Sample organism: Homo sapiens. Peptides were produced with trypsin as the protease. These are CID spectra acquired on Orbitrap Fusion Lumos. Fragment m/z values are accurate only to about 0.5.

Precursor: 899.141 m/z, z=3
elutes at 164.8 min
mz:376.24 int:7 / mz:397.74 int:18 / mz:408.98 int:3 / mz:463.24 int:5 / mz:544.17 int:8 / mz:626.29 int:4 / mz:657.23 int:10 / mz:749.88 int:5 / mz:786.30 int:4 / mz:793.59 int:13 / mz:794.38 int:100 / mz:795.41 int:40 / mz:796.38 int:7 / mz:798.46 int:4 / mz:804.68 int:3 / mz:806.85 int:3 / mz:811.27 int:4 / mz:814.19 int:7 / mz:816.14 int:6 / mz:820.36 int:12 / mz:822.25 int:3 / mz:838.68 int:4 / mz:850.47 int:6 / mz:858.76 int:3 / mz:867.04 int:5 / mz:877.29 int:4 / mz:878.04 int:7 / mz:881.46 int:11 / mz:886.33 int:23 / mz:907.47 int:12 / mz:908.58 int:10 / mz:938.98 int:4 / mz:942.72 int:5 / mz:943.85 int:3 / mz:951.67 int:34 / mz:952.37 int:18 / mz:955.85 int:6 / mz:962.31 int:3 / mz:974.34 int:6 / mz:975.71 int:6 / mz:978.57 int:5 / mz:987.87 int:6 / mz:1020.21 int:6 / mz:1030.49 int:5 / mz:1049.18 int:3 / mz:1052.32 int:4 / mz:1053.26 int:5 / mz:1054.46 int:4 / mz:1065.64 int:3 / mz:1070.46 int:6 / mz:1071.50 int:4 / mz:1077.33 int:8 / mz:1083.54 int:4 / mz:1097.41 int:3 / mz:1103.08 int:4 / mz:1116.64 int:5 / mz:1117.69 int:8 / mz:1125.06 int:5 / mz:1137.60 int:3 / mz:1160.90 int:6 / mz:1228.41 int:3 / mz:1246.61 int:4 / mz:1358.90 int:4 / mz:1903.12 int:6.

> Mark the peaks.
376.24 = y1 +K(+229.16); 463.24 = y2 +S; 626.29 = y3 +Y; 794.38 = y5 +PA; 397.74 = y5^2; 907.47 = y6 +I; 978.57 = y7 +A; 1065.64 = y8 +S; 938.98 = y16^2; 1020.21 = y17^2 +Y; 544.17 = b5; 657.23 = b6 +I; 820.36 = b7 +Y; 1070.46 = b9 +SY; 951.67 = b18^2; 806.85 = b15-18^2; 850.47 = b16-18^2; 795.41 = y5 13C; 1071.50 = b9 13C

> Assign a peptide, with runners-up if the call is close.
TEEAIIYSYGFATIASAIPAYSK(+229.16) (prob. 0.99)

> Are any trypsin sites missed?
It has none.

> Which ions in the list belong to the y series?
y1, y2, y3, y5, y6, y7, y8, y16 and y17.